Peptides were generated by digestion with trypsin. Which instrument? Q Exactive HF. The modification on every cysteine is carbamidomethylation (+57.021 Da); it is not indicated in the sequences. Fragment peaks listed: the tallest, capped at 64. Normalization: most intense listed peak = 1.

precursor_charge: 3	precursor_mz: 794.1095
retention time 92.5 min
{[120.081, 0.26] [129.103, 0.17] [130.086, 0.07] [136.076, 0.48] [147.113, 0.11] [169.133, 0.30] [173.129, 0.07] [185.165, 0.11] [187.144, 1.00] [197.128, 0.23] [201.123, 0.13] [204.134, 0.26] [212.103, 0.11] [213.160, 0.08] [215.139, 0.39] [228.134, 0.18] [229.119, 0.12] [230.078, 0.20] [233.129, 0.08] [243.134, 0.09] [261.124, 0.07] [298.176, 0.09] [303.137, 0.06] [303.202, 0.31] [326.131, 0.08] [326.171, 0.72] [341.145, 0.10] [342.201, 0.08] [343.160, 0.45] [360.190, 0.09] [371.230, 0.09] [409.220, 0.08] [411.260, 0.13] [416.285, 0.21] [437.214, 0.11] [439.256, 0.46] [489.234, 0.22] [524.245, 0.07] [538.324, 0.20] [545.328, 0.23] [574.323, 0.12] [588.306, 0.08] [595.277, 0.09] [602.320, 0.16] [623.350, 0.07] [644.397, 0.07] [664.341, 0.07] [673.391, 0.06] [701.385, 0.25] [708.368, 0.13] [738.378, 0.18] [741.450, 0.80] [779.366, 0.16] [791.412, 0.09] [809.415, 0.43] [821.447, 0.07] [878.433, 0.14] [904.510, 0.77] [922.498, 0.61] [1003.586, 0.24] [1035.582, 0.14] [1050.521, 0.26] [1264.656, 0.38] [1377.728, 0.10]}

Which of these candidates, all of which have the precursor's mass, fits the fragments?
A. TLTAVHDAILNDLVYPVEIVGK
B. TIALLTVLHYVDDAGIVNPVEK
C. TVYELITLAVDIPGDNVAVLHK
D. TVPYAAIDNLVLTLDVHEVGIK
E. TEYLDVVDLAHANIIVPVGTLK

The peptide is TLTAVHDAILNDLVYPVEIVGK (A).

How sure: near certain
Peak assignments:
- y1-H2O, 129.10
- y1-NH3, 130.09
- Imm-Y, 136.08
- y1, 147.11
- LV-CO internal, 185.17
- a2, 187.14
- b2-H2O, 197.13
- DL-CO internal, 201.12
- y2, 204.13
- LV internal, 213.16
- b2, 215.14
- LN internal, 228.13
- DL internal, 229.12
- ND internal, 230.08
- YP-CO internal, 233.13
- EI internal, 243.13
- YP internal, 261.12
- b3-H2O, 298.18
- y3, 303.20
- PVE internal, 326.17
- VEI internal, 342.20
- LND internal, 343.16
- VYP internal, 360.19
- y7²⁺, 371.23
- TAVH internal, 409.22
- y4, 416.29
- HDAI internal, 437.21
- PVEI internal, 439.26
- YPVE internal, 489.23
- PVEIV internal, 538.32
- y5, 545.33
- b6, 623.35
- y6, 644.40
- b7, 738.38
- y7, 741.45
- b8, 809.42
- y8, 904.51
- b9, 922.50
- y9, 1003.59
- b10, 1035.58
- b12, 1264.66
- b13, 1377.73